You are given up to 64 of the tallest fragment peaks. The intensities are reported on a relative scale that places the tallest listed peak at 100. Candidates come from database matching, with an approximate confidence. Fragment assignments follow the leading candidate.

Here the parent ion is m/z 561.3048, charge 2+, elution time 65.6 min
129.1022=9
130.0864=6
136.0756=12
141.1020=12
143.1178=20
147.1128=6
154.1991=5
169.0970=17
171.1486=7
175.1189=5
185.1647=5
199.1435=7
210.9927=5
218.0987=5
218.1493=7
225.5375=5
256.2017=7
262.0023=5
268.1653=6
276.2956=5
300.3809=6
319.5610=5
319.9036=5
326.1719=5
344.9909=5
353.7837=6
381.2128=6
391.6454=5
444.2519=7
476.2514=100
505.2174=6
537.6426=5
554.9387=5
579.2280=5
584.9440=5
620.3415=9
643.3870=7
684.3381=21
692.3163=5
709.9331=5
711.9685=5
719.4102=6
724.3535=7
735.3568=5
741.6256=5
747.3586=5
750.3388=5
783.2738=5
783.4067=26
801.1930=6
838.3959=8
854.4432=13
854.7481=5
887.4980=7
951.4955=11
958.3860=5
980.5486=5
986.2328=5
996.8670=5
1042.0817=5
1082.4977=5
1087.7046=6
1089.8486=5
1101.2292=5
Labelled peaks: 129.10 (y1-H2O) | 130.09 (y1-NH3) | 136.08 (Imm-Y) | 141.10 (internal-PA-CO) | 143.12 (a2) | 147.11 (y1) | 169.10 (internal-PA) | 218.15 (y2) | 268.17 (b3) | 381.21 (y3) | 444.25 (y9-CH4SO++) | 476.25 (y9++) | 620.34 (y6-CH4SO) | 684.34 (y6) | 719.41 (y7-CH4SO) | 783.41 (y7) | 854.44 (y8) | 887.50 (y9-CH4SO) | 951.50 (y9)
Top hit: GLPAVGM(ox)VYAK
Probability correct: 99%
PTMs: oxidation on M7
Chemical formula: C51H84N12O14S
Explained intensity: 55%
Cleavages seen: 7 of 10
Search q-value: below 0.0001
Protein: Vesicle-fusing ATPase (CHLRE_10g461250v5, A8I175)
Protein positions: 81-91
Order taken from the database: G1-L2, G6-V8

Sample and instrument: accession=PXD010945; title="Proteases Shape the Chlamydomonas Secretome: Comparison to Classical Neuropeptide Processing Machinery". In terms of species, the sample is from Chlamydomonas reinhardtii. Sample details: material: soluble secretome of mating gametes; extract: SDS-PAGE gel slice, tryptic digest. The proteins underwent trypsin digestion. Spectra were acquired on Orbitrap Fusion.